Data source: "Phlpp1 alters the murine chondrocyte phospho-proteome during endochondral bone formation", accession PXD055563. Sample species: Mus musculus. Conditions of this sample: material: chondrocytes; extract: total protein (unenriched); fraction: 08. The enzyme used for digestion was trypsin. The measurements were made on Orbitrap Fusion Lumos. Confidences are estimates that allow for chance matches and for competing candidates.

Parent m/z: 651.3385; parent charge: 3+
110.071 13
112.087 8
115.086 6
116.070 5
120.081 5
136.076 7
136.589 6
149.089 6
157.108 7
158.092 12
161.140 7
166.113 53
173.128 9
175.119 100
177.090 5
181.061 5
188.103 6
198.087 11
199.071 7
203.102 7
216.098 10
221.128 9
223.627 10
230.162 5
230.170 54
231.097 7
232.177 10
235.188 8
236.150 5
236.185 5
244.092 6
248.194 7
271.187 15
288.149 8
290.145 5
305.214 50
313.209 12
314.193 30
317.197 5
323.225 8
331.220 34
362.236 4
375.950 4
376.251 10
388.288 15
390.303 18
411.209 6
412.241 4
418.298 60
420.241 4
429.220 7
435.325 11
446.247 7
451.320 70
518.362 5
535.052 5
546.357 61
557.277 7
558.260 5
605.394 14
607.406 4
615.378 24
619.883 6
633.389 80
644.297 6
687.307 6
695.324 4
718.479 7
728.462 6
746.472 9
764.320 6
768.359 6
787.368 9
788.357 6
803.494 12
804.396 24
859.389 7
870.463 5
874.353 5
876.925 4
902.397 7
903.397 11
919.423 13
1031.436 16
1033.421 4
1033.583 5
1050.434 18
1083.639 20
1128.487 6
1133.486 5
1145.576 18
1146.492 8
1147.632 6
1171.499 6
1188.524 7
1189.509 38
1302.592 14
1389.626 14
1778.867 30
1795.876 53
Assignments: {"175.119": "y1 +R", "331.220": "y2 +R", "166.113": "y2^2+", "446.247": "y3 +N[Deamidated]", "223.627": "y3^2+", "288.149": "y4^2+ +E", "919.423": "y7 +NTE", "418.298": "b1 +[TMTpro]-L", "546.357": "b2 +Q", "633.389": "b3 +S", "746.472": "b4 +I", "803.494": "b5 +G", "1033.583": "b7 +TE", "1147.632": "b8 +N", "157.108": "y1-H2O", "158.092": "y1-NH3", "313.209": "y2-H2O", "314.193": "y2-NH3", "429.220": "y3-NH3", "557.277": "y4-H2O", "558.260": "y4-NH3", "687.307": "y5-NH3", "787.368": "y6-H2O", "788.357": "y6-NH3", "902.397": "y7-NH3", "1031.436": "y8-NH3", "1188.524": "y10-H2O", "1189.509": "y10-NH3", "1302.592": "y11-NH3", "1389.626": "y12-NH3", "615.378": "b3-H2O", "728.462": "b4-H2O", "390.303": "a1", "518.362": "a2", "605.394": "a3", "718.479": "a4", "188.103": "int(QS-CO)", "198.087": "int(QS-H2O)", "203.102": "int(TE-CO)", "216.098": "int(QS)", "231.097": "int(TE)", "244.092": "int(EN)", "112.087": "imm R-NH3", "305.214": "intact tag"}
Best hit: [TMTpro]-LQSIGTENTEEN[Deamidated]RR (firm, 99%)
Modifications: a TMTpro tag on the N-terminus and deamidation on N12; Formula: C73[13C]7H135N23[15N]2O31; Calculated monoisotopic mass: 1950.9931 Da; Explained intensity: 58%; Cleavages seen: 11 of 13; Order not fixed by the main ion series: T6-E7, T9-E10